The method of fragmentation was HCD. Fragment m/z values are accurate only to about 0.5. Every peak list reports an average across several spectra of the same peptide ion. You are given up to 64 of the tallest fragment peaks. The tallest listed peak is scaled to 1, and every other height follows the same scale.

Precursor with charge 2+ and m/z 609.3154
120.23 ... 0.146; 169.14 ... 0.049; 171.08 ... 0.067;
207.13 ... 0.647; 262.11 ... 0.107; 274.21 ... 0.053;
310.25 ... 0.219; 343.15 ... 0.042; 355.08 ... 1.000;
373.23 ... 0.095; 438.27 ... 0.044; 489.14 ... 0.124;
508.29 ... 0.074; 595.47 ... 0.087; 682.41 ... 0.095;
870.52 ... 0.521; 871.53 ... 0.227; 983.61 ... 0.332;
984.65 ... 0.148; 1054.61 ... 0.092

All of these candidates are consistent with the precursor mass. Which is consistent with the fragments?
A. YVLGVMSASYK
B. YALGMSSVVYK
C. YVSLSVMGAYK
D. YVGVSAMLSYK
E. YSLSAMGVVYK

The answer is B. b and y ions matched to peaks: 2 for A, 7 for B, 3 for C, 2 for D and 3 for E.

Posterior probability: 99%
Peak identities: 310.25 [y2] | 595.47 [y5] | 682.41 [y6] | 870.52 [y8] | 983.61 [y9] | 1054.61 [y10] | 207.13 [a2] | 871.53 [y8 iso1] | 984.65 [y9 iso1]